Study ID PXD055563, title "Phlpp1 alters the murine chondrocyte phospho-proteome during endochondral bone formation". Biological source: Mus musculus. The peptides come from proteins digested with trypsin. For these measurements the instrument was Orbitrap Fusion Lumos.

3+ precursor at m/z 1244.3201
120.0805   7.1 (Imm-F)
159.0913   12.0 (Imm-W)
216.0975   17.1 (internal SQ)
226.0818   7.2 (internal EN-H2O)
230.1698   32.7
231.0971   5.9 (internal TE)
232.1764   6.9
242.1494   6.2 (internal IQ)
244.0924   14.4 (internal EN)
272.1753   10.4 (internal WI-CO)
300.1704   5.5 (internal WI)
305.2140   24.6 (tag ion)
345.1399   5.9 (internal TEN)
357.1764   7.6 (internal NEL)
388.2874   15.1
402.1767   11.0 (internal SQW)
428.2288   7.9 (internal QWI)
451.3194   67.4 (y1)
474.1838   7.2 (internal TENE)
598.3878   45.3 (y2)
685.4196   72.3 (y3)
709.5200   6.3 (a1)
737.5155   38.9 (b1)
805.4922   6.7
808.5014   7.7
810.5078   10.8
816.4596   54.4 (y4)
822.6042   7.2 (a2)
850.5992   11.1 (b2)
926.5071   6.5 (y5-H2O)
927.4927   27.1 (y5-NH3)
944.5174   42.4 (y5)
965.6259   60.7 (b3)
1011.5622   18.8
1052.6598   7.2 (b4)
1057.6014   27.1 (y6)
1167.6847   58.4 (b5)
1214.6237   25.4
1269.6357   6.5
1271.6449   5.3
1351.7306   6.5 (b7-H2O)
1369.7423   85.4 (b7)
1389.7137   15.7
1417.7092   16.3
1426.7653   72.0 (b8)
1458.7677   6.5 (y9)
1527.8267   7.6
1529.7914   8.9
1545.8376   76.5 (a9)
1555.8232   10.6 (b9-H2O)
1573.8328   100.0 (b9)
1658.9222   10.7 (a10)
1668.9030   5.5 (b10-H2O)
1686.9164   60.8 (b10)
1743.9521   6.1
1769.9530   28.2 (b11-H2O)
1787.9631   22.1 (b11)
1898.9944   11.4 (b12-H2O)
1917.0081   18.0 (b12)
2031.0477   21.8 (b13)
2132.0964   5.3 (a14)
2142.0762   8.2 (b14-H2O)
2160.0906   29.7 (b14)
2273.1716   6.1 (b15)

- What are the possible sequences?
  1. [TMTpro]-K[TMTpro]IDSDSDGFLTENELSQWIQMSFK[TMTpro]: 99%

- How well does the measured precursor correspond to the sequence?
  The calculated m/z is 1244.3200, so the error is +0.1 ppm.